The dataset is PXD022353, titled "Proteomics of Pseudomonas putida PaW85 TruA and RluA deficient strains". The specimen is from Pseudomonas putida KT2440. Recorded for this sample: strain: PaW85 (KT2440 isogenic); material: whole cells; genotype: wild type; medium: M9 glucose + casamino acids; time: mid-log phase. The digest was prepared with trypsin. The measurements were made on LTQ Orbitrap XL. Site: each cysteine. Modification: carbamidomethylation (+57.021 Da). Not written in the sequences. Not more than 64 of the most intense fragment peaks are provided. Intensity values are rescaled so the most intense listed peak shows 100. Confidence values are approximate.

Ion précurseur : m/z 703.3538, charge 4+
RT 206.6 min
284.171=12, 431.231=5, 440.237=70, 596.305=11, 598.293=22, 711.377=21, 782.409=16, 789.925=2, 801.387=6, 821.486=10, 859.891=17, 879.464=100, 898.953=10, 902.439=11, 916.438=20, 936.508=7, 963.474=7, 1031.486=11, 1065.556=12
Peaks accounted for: y2 284.171, y8-H2O^2 431.231, y8^2 440.237, int PAIAQD 596.305, y5 598.293, y6 711.377, y7 782.409, b14^2 859.891, y8 879.464, b15^2 916.438, b8 1031.486
Proposed peptide: MKDWLDEIKWNSDGLVPAIAQDHK isolated at M+1
Estimated confidence: 0.55
Other possibilities: MKDWLDEIKWDSNGLVPAIAQDHK isolated at M+1 (0.30)
Another sequence also explains some of the peaks.
Neutral mass: 2809.386 Da (M+1 peak)